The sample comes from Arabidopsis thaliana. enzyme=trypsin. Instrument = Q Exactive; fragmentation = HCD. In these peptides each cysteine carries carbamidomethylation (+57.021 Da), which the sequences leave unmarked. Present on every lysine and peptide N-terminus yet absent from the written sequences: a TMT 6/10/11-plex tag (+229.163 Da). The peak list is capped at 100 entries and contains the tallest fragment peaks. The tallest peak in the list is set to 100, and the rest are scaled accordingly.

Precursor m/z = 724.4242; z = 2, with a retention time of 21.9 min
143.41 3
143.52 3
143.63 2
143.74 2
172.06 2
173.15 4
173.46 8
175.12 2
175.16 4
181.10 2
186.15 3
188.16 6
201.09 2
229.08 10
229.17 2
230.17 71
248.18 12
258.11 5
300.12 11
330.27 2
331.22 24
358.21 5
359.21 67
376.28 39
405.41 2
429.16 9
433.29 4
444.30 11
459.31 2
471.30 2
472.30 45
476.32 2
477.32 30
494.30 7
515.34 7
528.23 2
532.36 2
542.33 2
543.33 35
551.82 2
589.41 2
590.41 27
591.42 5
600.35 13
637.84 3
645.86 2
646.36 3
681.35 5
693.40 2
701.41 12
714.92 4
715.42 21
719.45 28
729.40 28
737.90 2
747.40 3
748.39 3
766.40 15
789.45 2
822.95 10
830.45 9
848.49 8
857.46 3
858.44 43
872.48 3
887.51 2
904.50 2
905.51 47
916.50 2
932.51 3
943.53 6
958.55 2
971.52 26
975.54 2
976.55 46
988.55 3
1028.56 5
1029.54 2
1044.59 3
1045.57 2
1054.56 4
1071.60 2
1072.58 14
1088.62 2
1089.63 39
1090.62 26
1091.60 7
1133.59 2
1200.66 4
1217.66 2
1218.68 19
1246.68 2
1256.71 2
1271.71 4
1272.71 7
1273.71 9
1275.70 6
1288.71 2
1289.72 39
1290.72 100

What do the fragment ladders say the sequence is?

Precursor (2+) at m/z 724.4242: neutral mass 1446.834 Da.

y ladder, read from the C-terminal end, beginning with water plus a proton (19.018):
y1 376.28: +357.26 = K(+229.16)
y2 477.32: +101.04 = T
y3 590.41: +113.09 = L/I
y4 719.45: +129.04 = E
y5 848.49: +129.04 = E
y6 905.51: +57.02 = G
y7 976.55: +71.04 = A
y8 1089.63: +113.08 = L/I
Gap from the last y ion to MH+: 358.21 = E with the terminal +229.16

The b series is read from the N-terminus and starts from a proton (1.007):
b1 359.21: +358.20 = E with the terminal +229.16
b2 472.30: +113.09 = L/I
b3 543.33: +71.03 = A
b4 600.35: +57.02 = G
b5 729.40: +129.05 = E
b6 858.44: +129.04 = E
b7 971.52: +113.08 = L/I
b8 1072.58: +101.06 = T
Remaining mass between the last b ion and MH+ - H2O: 357.25 = K(+229.16)

The peptide matched here is ELAGEELTK; its mass is calculated as 1446.834 Da. The ladders do not distinguish L from I.

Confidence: 99%
Ion assignments: whole tag 230.17; internal AGE 258.11; a(1) 331.22; b(1) 359.21; y(1) 376.28; a(2) 444.30; y(2)-H2O 459.31; b(2) 472.30; y(2) 477.32; a(3) 515.34; b(3) 543.33; y(3) 590.41; b(4) 600.35; precursor-H2O++ 715.42; y(4) 719.45; b(5) 729.40; a(6) 830.45; y(5) 848.49; b(6) 858.44; y(6)-H2O 887.51; y(6) 905.51; a(7) 943.53; y(7)-H2O 958.55; b(7) 971.52; y(7) 976.55; b(8)-H2O 1054.56; b(8) 1072.58; y(8) 1089.63